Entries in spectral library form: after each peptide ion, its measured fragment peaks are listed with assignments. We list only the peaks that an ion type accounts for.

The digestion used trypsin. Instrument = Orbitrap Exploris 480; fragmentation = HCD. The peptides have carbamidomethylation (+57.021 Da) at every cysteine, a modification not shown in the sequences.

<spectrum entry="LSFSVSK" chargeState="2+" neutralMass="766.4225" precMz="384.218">
<moz>101.107 120.081 129.102 130.086 147.112 159.113 173.128 183.113 187.108 201.123 207.112 216.135 234.144 235.108 274.142 284.159 304.127 322.141 333.213 420.244 567.312 636.336 654.345</moz>
<intensity>0.020 0.777 0.269 0.047 0.165 0.030 0.693 0.025 0.028 0.266 0.052 0.062 0.352 0.063 0.024 0.020 0.081 0.056 0.112 0.227 0.611 0.117 1.000</intensity>
<ann>"immonium K" "immonium F" "y(1)-H2O" "y(1)-NH3" "y(1)" "internal-SV-CO" "a(2)" "b(2)-H2O" "internal-SV" "b(2)" "internal-SF-CO" "y(2)-H2O" "y(2)" "internal-SF" "internal-SVS" "y(5) 2+" "internal-SFS-H2O" "internal-SFS" "y(3)" "y(4)" "y(5)" "y(6)-H2O" "y(6)"</ann>
</spectrum>
P(correct): 99%

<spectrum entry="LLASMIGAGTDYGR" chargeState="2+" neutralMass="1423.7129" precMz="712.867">
<moz>104.053 136.076 159.076 175.119 185.129 199.180 219.080 227.175 232.140 272.104 290.116 298.213 367.233 385.243 395.203 403.201 488.290 498.275 516.285 668.297 739.334 796.357 909.441 1040.477 1127.513 1198.551 1311.630</moz>
<intensity>0.047 0.185 0.042 0.121 0.045 0.377 0.048 0.397 0.038 0.084 0.068 0.094 0.076 0.064 0.173 0.096 0.048 0.081 0.115 0.218 0.158 1.000 0.509 0.189 0.273 0.425 0.036</intensity>
<ann>"immonium M" "immonium Y" "internal-AS" "y(1)" "internal-LA" "a(2)" "internal-SM" "b(2)" "y(2)" "internal-ASM-H2O" "internal-ASM" "b(3)" "b(4)-H2O" "b(4)" "y(3)" "internal-LASM" "a(5)" "b(5)-H2O" "b(5)" "y(6)" "y(7)" "y(8)" "y(9)" "y(10)" "y(11)" "y(12)" "y(13)"</ann>
</spectrum>
P(correct): 99%

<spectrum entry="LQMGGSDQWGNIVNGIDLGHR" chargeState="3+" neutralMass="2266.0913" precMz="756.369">
<moz>159.091 175.119 214.156 225.123 242.150 285.158 312.181 358.152 369.199 373.192 482.283 597.310 767.416 864.431 881.458 947.958 980.528 1004.974 1013.481 1093.609 1264.673 1450.747</moz>
<intensity>0.161 0.190 0.056 0.289 1.000 0.048 0.047 0.054 0.153 0.077 0.223 0.250 0.297 0.092 0.761 0.101 0.563 0.109 0.280 0.114 0.248 0.085</intensity>
<ann>"immonium W" "y(1)" "a(2)" "b(2)-NH3" "b(2)" "internal-GNI" "y(2)" "internal-WGN" "y(3)" "b(3)" "y(4)" "y(5)" "y(7)" "y(8)-NH3" "y(8)" "y(18) 2+" "y(9)" "y(19)-NH3 2+" "y(19) 2+" "y(10)" "y(12)" "y(13)"</ann>
</spectrum>
P(correct): 99%